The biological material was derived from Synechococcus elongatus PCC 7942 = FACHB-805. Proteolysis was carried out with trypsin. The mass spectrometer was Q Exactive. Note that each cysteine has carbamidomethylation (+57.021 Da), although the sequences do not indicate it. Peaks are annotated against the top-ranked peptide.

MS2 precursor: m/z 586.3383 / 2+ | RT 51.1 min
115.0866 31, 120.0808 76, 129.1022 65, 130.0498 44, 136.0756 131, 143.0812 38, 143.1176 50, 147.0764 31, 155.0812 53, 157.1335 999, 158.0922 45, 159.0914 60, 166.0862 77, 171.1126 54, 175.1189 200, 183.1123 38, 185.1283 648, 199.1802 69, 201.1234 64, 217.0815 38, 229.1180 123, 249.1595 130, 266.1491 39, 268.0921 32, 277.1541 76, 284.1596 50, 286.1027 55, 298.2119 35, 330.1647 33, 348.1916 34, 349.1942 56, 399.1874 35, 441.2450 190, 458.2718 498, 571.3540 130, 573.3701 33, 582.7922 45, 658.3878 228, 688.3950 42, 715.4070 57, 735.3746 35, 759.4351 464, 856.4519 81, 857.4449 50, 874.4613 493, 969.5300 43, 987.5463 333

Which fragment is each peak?
y1 (175.1189), y4 (458.2718), y5 (571.3540), y6 (658.3878), y7 (759.4351), y8 (874.4613), y9 (987.5463), b2 (185.1283), b3 (298.2119), y1-NH3 (158.0922), y4-NH3 (441.2450), y8-H2O (856.4519), y9-H2O (969.5300), a2 (157.1335), internal SL-H2O (183.1123), internal SL (201.1234), internal DT (217.0815), internal LD (229.1180), internal PSV-H2O (266.1491), internal PSV (284.1596), internal LDT (330.1647)

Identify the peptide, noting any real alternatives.
ALLDTSLPSVR
How sure: confident

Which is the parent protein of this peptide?
Hfq-related domain-containing protein (Synpcc7942_1926, Q31LW3), residues 29 to 39.

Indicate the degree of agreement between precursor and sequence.
That is an error of +1.0 ppm, since the calculated m/z is 586.3377.